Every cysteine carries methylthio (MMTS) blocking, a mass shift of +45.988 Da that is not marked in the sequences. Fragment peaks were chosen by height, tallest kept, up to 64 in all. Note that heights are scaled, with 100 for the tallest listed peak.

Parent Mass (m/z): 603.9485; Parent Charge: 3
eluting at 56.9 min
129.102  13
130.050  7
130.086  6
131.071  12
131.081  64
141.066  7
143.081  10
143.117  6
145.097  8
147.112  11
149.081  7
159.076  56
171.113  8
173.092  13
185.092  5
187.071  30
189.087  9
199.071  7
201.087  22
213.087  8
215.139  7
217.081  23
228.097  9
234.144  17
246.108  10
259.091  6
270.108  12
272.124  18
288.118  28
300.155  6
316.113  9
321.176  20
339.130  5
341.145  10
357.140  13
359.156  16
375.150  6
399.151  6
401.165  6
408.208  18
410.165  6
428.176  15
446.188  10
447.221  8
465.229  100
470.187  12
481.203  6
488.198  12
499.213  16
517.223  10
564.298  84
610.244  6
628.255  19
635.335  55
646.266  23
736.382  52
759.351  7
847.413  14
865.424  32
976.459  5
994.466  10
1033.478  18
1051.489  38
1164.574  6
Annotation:
147.112 y1 +K
234.144 y2 +S
321.176 y3 +S
408.208 y4 +S
465.229 y5 +G
564.298 y6 +V
635.335 y7 +A
736.382 y8 +T
865.424 y9 +E
994.466 y10 +E
1051.489 y11 +G
1164.574 y12 +I
159.076 b2 +SA
246.108 b3 +S
375.150 b4 +E
446.188 b5 +A
517.223 b6 +A
646.266 b7 +E
759.351 b8 +I
129.102 y1-18
130.086 y1-17
447.221 y5-18
847.413 y9-18
976.459 y10-18
1033.478 y11-18
141.066 b2-18
228.097 b3-18
357.140 b4-18
428.176 b5-18
499.213 b6-18
628.255 b7-18
131.081 a2
143.081 int AA
143.117 int IG-28
145.097 int TA-28
171.113 int IG
173.092 int TA
187.071 int GE
189.087 int SE-28
199.071 int SE-18
201.087 int EA
217.081 int SE
259.091 int EE
270.108 int ASE-18
272.124 int EAA
288.118 int ASE
300.155 int EIG
316.113 int GEE
359.156 int ASEA
401.165 int EAAE
Assignment: SASEAAEIGEETAVGSSSK, 0.99
Modifications: none
Molecular formula: C72H120N20O34
Monoisotopic mass: 1808.8276 Da
Error: -2.2 ppm
Share of listed intensity explained: 90%
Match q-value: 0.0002
From protein: Uncharacterized protein (AXG93_1823s1020, A0A176VWK6)
Protein positions: 841-859

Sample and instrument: The sample derives from Marchantia polymorpha. The sample was digested using trypsin. The instrument was Orbitrap Exploris 480, and the fragmentation method was HCD.